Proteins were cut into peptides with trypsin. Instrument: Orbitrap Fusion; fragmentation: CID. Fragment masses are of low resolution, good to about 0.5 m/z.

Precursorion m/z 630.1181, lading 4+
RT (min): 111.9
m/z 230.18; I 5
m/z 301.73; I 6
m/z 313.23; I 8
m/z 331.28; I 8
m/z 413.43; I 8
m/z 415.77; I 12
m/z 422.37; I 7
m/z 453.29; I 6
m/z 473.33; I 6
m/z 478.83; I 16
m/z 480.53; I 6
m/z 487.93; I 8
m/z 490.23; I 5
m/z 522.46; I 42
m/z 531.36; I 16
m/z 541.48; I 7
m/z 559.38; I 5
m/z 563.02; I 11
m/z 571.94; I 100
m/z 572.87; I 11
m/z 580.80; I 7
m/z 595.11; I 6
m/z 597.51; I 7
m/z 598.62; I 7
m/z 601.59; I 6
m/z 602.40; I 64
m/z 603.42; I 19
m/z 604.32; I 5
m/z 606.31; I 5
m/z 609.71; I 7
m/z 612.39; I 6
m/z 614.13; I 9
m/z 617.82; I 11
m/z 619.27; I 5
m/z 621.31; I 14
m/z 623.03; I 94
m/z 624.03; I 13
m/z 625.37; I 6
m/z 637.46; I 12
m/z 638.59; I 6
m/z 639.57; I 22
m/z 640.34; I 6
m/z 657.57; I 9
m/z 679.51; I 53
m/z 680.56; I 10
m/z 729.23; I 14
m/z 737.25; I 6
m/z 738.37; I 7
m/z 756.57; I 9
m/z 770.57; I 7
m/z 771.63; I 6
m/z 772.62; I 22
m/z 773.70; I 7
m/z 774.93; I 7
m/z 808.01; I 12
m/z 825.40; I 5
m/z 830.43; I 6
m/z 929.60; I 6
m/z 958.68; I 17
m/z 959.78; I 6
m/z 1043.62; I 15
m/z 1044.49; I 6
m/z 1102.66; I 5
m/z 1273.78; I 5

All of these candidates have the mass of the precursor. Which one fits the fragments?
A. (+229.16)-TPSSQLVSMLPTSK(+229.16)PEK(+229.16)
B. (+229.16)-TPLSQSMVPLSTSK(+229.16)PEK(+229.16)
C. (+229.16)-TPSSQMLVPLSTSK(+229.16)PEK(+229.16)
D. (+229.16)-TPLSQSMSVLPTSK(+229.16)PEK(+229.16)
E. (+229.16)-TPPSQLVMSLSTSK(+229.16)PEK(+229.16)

D, which is (+229.16)-TPLSQSMSVLPTSK(+229.16)PEK(+229.16). Matched b and y fragment ions: 13 for A, 11 for B, 9 for C, 16 for D and 10 for E.

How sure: 99%
Peak annotations: 301.73 y3^2+, 331.28 b1, 487.93 b7^2+, 522.46 b8-H2O^2+, 531.36 b8^2+, 541.48 b3, 571.94 b9-H2O^2+, 580.80 b9^2+, 602.40 y3, 603.42 y3 M+1, 623.03 y7^2+, 637.46 b10^2+, 679.51 y8^2+, 729.23 y9^2+, 738.37 b5-H2O, 756.57 b5, 772.62 y10^2+, 825.40 b6-H2O, 958.68 b14^2+, 1043.62 b8-H2O, 1044.49 b8-H2O M+1, 1273.78 b10